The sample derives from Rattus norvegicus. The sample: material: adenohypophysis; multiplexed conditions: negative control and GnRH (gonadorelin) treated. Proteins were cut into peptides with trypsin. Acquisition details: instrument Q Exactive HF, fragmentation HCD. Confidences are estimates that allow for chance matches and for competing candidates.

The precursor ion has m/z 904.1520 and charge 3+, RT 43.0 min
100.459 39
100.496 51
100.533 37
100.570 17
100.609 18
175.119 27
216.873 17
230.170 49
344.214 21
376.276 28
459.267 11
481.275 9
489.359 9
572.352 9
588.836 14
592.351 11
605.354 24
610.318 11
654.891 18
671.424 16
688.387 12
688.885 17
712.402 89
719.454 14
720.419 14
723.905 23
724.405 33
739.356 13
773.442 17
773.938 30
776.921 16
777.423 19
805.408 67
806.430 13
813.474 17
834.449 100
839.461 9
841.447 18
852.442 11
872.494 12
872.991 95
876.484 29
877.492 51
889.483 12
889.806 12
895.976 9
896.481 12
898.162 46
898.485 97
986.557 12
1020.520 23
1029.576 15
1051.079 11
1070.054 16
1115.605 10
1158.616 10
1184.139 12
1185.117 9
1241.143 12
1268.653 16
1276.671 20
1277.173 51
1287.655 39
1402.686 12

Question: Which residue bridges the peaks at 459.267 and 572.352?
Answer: The interval measures 113.085 and matches leucine or isoleucine (L/I), residue mass 113.084.

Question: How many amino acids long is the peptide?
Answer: 19 residues long.

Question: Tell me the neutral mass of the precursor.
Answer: First m/z − 1.00728, then × 3: 2709.434 Da.

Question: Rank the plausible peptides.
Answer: [TMT6plex]-NHEELK[TMT6plex]VDEETQEVLGNLR (confidence 99%)

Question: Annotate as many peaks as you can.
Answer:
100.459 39 none
100.496 51 none
100.533 37 none
100.570 17 none
100.609 18 none
175.119 27 y1
216.873 17 none
230.170 49 cleaved tag
344.214 21 b1
376.276 28 none
459.267 11 y4
481.275 9 b2
489.359 9 none
572.352 9 y5
588.836 14 none
592.351 11 none
605.354 24 b6++
610.318 11 b3
654.891 18 b7++
671.424 16 y6
688.387 12 none
688.885 17 none
712.402 89 b8++
719.454 14 none
720.419 14 none
723.905 23 none
724.405 33 none
739.356 13 b4
773.442 17 none
773.938 30 none
776.921 16 b9++
777.423 19 b9++ isotope
805.408 67 none
806.430 13 none
813.474 17 none
834.449 100 none
839.461 9 none
841.447 18 b10++
852.442 11 b5
872.494 12 none
872.991 95 none
876.484 29 none
877.492 51 none
889.483 12 none
889.806 12 none
895.976 9 none
896.481 12 none
898.162 46 parent-H2O+++
898.485 97 parent-NH3+++
986.557 12 y15++
1020.520 23 b13++
1029.576 15 y9
1051.079 11 y16++
1070.054 16 b14++
1115.605 10 y17++
1158.616 10 y10
1184.139 12 y18++
1185.117 9 none
1241.143 12 none
1268.653 16 b18++
1276.671 20 none
1277.173 51 none
1287.655 39 y11
1402.686 12 y12

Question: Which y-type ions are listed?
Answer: y1, y4, y5, y6, y9, y10, y11, y12, y15, y16, y17 and y18.